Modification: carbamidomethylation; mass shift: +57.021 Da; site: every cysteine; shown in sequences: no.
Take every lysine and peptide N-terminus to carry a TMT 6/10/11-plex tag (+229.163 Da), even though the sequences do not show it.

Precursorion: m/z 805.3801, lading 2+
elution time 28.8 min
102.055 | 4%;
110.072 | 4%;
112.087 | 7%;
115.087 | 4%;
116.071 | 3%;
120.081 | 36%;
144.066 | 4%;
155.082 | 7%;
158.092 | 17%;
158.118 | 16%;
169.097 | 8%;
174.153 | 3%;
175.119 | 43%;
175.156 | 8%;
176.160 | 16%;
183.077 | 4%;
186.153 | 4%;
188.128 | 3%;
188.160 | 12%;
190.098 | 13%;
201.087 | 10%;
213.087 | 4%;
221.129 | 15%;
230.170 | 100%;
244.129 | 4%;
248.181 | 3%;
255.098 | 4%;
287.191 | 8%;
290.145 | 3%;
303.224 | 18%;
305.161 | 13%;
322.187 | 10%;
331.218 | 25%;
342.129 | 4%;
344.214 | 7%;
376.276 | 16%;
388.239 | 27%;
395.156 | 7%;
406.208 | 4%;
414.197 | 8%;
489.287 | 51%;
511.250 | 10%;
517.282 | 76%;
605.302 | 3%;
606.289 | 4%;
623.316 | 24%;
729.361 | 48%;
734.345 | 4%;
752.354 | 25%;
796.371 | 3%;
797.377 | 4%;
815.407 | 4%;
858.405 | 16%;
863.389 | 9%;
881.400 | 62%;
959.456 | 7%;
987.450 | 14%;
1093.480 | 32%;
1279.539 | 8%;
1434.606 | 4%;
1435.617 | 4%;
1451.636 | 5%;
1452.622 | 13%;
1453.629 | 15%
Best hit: TGEPDEEE(+14.02)GTFR
Certainty: strong
Mods: methylation on E8
Monoisotopic mass: 1608.7470 Da
Error: -0.9 ppm
Share of listed intensity explained: 75%
Backbone bonds with an ion: 8 of 11
Protein's organism: Mus musculus
Precursor neutral mass: 1608.746 Da
Peak assignments: imm. E at 102.055, imm. R-NH3 at 112.087, imm. F at 120.081, y1-NH3 at 158.092, y1 at 175.119, int. E(+14.02)G-H2O at 183.077, int. E(+14.02)G at 201.087, int. PD at 213.087, whole tag at 230.170, a1 at 303.224, y2-NH3 at 305.161, y2 at 322.187, b1 at 331.218, int. EPD at 342.129, b2 at 388.239, y3-NH3 at 406.208, a3 at 489.287, b3 at 517.282, y5-H2O at 605.302, y5-NH3 at 606.289, y5 at 623.316, b5 at 729.361, y6-H2O at 734.345, y6 at 752.354, precursor-H2O++ at 796.371, b6 at 858.405, y7-H2O at 863.389, y7 at 881.400, a7 at 959.456, b7 at 987.450, y9 at 1093.480, y11 at 1279.539

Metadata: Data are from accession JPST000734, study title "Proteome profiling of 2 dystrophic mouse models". Biological source: Mus musculus. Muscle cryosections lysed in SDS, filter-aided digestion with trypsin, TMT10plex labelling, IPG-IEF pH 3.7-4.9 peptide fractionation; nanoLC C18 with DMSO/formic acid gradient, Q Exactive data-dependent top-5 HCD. Experimental condition: strain: C57BL/6 background; material: tibialis anterior muscle; health: mixed: healthy and Duchenne muscular dystrophy models; time: 80 weeks of age; multiplexed genotypes: wild type, mdx, mdx52 (3 mice each); fraction: IEF fraction 17. Protein cleavage by trypsin. How were the spectra acquired? On Q Exactive, using HCD.